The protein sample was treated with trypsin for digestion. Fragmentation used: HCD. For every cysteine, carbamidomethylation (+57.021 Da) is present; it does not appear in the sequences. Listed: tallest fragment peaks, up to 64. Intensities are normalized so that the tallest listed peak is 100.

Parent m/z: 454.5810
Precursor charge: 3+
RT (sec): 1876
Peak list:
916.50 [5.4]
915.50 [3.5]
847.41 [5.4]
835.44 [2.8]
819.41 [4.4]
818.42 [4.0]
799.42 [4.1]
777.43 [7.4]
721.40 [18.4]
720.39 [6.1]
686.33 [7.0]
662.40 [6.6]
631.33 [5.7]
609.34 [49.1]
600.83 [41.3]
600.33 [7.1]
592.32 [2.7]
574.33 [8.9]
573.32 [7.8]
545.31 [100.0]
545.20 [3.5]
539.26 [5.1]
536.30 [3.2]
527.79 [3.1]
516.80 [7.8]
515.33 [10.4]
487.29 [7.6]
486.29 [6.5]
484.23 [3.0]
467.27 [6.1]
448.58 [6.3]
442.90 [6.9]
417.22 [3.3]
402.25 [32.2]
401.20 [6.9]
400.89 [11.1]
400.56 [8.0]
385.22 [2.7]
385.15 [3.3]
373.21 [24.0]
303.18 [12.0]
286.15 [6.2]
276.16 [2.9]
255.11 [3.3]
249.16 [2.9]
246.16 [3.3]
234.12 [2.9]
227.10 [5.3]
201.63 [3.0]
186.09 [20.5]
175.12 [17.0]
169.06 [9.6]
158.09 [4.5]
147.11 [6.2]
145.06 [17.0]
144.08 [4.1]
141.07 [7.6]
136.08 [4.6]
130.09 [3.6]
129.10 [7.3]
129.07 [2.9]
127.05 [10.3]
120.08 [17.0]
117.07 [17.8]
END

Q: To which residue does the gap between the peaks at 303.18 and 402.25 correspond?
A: The peaks are 99.07 apart, matching valine (V) with residue mass 99.07.

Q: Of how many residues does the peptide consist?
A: Residue count: 12.

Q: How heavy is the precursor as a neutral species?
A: By the relation M = (m/z − 1.00728) × 3, M is 1360.721 Da.

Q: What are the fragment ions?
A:
ion	m/z
y1	175.12
y2	303.18
y3	402.25
y3^2	201.63
y4	515.33
y5	662.40
y6	777.43
y7^2	467.27
y8^2	516.80
y9^2	545.31
y10^2	609.34
b2	145.06
b8	847.41
y1-17	158.09
y2-17	286.15
y3-17	385.22
y7-17	916.50
y9-18^2	536.30
y10-18^2	600.33
y10-17^2	600.83
b2-18	127.05
b3-18	255.11
a2	117.07
a8	819.41
p-18^3	448.58
internal-QG	186.09
Imm-F	120.08

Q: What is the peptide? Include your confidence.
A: GSQGVRDFIVQR (0.99)

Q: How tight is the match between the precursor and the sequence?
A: By calculation the m/z is 454.5810, which means an error of 0.0 ppm.

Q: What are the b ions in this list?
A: b2 and b8.